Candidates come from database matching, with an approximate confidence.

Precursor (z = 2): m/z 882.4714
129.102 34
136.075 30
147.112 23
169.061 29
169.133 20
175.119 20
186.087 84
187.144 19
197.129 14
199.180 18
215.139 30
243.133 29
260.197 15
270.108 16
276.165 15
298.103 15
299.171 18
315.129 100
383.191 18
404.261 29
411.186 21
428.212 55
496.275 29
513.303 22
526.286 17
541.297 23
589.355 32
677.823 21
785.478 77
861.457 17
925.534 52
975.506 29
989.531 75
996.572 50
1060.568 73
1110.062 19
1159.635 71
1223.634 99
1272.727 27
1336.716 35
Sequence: GQELLYAGM[Oxidation]PVTEVLK
Match confidence: 90%
Monoisotopic mass: 1762.9175 Da
Precursor error: +6.1 ppm
Cleavages seen: 10 of 15
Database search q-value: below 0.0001
Protein's organism: Nasonia vitripennis
Observed mass: 1762.928 Da
Stretches of unproven order: G1-Q2, G8-M9, P10-V11, T12-V14
Annotated peaks:
129.102 y1-H2O+
136.075 imm. Y
147.112 y1+
169.061 b2-NH3+
169.133 int(PV-CO)
186.087 b2+
197.129 int(PV)
215.139 int(EL-CO)
243.133 int(EL)
260.197 y2+
298.103 b3-NH3+
315.129 b3+
411.186 b4-NH3+
428.212 b4+
513.303 a5+
526.286 int(PVTEV)
541.297 b5+
589.355 y5+
785.478 y7+
925.534 y9-CH4SO+
989.531 y9+
996.572 y10-CH4SO+
1060.568 y10+
1159.635 y11-CH4SO+
1223.634 y11+
1336.716 y12+

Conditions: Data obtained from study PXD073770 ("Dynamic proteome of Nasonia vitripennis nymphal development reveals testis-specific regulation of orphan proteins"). Origin (species): Nasonia vitripennis. Protease for the digest: trypsin. Mass spectrometer: Q Exactive HF.